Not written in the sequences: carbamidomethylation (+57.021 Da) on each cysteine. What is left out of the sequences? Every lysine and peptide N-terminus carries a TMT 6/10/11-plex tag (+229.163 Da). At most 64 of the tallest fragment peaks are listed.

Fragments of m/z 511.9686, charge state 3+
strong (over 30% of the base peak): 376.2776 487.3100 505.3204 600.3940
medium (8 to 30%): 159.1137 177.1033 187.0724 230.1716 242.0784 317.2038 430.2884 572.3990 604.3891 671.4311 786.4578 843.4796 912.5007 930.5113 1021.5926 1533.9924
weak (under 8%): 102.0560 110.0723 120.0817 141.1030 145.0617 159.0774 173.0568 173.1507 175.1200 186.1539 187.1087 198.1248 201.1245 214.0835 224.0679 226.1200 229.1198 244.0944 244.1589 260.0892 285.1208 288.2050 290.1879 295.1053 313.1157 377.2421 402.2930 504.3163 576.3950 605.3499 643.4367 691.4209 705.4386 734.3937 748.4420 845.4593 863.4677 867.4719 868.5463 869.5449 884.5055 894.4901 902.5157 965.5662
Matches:
- SLGIADGSVEK [99%]
Modified residues: only the fixed ones
Calculated monoisotopic mass: 1532.8816 Da
Matched intensity: 81%
Backbone bonds with an ion: 10 of 10
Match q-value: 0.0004
Organism: Cupriavidus necator
Annotated peaks:
102.0560,Imm-E
145.0617,GS internal
159.0774,AD-CO internal
159.1137,SV-CO internal
173.0568,DG internal
187.0724,AD internal
187.1087,SV internal
201.1245,VE-CO internal
229.1198,VE internal
230.1716,cleaved tag
242.0784,DGS-H2O internal
244.0944,ADG internal
244.1589,y2-H2O^2
260.0892,DGS internal
317.2038,b1
376.2776,y1
402.2930,a2
430.2884,b2
487.3100,b3
505.3204,y2
572.3990,a4
600.3940,b4
604.3891,y3
643.4367,a5
671.4311,b5
691.4209,y4
748.4420,y5
786.4578,b6
843.4796,b7
845.4593,y6-H2O
863.4677,y6
902.5157,a8
912.5007,b8-H2O
930.5113,b8

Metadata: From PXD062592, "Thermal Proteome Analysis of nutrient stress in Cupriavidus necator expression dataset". Species sampled: Cupriavidus necator H16. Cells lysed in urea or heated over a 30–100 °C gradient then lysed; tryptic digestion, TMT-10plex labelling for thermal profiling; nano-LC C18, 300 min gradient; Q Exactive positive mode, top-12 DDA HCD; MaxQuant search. Proteins were proteolysed with trypsin. Tandem mass spectra were obtained on Q Exactive. Multiply charged fragments may be listed at their singly charged m/z, since the data were charge-deconvoluted.